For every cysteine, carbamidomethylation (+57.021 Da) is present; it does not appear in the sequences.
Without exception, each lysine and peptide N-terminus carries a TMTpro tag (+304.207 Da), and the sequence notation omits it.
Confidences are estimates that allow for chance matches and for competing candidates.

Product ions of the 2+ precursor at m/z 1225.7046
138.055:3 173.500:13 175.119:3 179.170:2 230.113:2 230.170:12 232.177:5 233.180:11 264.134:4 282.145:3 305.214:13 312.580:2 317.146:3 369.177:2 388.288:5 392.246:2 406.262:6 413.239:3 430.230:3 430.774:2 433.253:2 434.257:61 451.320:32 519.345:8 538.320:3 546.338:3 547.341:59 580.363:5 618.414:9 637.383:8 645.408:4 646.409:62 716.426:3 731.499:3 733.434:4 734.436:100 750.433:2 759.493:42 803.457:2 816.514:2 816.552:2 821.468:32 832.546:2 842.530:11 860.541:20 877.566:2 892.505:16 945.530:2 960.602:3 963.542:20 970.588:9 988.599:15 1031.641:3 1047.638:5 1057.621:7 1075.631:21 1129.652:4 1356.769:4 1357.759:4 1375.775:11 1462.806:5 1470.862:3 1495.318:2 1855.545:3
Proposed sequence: EIVLTQSPTTIAASPGEK 99%
Modified residues: only the fixed ones
Molecular formula: C96[13C]14H186N22[15N]4O35
Theoretical neutral mass: 2449.3925 Da
Error: +0.9 ppm
Explained intensity: 85%
Bonds covered: 14 of 17
Organism: Rattus norvegicus
Precursor neutral mass: 2449.395 Da
Matched peaks:
- int(TQ), 230.113
- tag ion, 305.214
- int(TQS), 317.146
- a1+, 406.262
- int(PTTI), 413.239
- int(LTQS), 430.230
- b1+, 434.257
- y1+, 451.320
- a2+, 519.345
- b2+, 547.341
- y2+, 580.363
- a3+, 618.414
- y3+, 637.383
- b3+, 646.409
- y4-H2O+, 716.426
- a4+, 731.499
- y4+, 734.436
- b4+, 759.493
- y5-H2O+, 803.457
- y5+, 821.468
- a5+, 832.546
- b5-H2O+, 842.530
- b5+, 860.541
- y6+, 892.505
- y7-H2O+, 945.530
- a6+, 960.602
- y7+, 963.542
- b6-H2O+, 970.588
- b6+, 988.599
- a7+, 1047.638
- b7-H2O+, 1057.621
- b7+, 1075.631
- b10-H2O+, 1356.769
- b10-NH3+, 1357.759
- y11+, 1375.775
- y12+, 1462.806

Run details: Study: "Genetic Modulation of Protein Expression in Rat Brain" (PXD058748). The sample was taken from Rattus norvegicus. Proteolysis: trypsin. Setup: Orbitrap Fusion, HCD.